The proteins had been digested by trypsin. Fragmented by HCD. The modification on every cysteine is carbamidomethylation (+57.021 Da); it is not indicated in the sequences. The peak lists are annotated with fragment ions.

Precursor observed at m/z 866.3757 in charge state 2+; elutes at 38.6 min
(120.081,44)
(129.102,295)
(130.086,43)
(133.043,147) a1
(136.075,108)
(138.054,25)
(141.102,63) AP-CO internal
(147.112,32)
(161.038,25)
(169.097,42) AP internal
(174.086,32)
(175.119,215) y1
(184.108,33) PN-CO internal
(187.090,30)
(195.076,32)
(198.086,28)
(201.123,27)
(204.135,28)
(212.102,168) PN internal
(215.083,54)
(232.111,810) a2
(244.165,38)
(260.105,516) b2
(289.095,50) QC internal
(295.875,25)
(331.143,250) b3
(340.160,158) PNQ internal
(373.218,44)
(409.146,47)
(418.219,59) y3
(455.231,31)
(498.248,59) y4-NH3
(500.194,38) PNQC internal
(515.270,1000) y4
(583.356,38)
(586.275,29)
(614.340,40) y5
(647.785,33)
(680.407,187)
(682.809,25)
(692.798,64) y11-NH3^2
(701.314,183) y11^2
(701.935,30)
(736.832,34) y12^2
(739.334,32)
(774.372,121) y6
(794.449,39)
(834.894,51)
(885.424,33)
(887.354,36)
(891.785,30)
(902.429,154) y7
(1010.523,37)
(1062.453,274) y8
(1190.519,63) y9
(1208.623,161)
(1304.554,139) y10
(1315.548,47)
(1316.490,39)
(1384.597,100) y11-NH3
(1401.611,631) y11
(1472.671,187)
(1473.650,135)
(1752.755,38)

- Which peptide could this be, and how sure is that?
  CVAPNQCQCVPGWR
Posterior probability: 99%

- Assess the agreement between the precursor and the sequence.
  The calculated m/z is 866.3793, so the error is -4.1 ppm.